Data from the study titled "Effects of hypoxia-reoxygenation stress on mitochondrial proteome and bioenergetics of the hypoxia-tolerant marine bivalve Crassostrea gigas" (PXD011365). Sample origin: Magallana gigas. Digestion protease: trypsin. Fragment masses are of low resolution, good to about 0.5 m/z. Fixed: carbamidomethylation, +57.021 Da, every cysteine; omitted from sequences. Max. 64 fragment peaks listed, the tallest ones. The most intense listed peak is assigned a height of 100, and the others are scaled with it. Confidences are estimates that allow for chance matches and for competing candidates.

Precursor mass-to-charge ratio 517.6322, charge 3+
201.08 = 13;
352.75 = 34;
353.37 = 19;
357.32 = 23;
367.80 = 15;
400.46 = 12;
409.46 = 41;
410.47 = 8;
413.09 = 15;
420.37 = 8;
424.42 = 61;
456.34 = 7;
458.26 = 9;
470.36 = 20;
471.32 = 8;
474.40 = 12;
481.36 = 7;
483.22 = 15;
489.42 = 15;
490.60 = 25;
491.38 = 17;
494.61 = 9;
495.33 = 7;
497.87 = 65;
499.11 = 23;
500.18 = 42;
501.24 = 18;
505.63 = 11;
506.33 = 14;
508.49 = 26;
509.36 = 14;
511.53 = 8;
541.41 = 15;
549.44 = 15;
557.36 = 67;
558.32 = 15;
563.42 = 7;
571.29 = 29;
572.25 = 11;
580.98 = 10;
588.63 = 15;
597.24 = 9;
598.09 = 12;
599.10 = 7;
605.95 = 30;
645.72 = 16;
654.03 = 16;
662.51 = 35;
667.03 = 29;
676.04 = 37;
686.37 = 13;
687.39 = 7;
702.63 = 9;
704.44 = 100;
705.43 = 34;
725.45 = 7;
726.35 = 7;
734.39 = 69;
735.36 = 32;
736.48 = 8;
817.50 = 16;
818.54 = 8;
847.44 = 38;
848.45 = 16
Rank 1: SLQEIYLFSLPIK 99%
Molecular formula: C75H119N15O20
Precursor mass error: -0.5 ppm
Explained intensity: 58%
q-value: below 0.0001
Ion assignments: 357.32 -> y3, 470.36 -> y4, 557.36 -> y5, 704.44 -> y6, 352.75 -> y6++, 817.50 -> y7, 409.46 -> y7++, 676.04 -> y11++, 201.08 -> b2, 458.26 -> b4, 571.29 -> b5, 734.39 -> b6, 367.80 -> b6++, 847.44 -> b7, 424.42 -> b7++, 497.87 -> b8++, 541.41 -> b9++, 598.09 -> b10++, 471.32 -> y4 isotope, 558.32 -> y5 isotope, 572.25 -> b5 isotope, 705.43 -> y6 isotope, 735.36 -> b6 isotope, 818.54 -> y7 isotope, 848.45 -> b7 isotope